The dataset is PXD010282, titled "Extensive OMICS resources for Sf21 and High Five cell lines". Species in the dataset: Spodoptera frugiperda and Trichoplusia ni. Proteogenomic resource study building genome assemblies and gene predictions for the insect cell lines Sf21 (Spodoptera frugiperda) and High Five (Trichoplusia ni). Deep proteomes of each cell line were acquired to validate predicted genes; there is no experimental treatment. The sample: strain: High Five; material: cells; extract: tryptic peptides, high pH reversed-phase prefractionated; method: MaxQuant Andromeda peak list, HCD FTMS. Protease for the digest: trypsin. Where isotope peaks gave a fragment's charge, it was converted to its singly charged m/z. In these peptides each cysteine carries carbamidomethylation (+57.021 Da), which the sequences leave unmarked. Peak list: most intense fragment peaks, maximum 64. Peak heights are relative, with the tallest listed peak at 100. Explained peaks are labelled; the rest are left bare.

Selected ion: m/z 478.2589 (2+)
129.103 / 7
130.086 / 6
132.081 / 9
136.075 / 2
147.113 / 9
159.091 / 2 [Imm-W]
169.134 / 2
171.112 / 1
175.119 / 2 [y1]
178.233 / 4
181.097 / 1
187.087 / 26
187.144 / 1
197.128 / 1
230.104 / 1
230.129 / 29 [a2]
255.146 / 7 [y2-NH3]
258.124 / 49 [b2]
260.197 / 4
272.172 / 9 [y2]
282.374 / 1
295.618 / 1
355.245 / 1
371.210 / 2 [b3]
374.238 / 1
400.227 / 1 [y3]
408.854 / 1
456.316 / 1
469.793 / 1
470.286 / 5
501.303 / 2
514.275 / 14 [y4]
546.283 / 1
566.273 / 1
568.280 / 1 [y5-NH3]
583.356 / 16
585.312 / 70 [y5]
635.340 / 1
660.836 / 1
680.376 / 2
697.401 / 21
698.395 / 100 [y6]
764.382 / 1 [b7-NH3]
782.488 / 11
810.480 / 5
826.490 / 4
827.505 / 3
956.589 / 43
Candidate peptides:
* AWIANQPR (0.99)
PTMs: none
Theoretical neutral mass: 954.5035 Da
Explained intensity: 59%
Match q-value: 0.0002
Protein's organism: Trichoplusia ni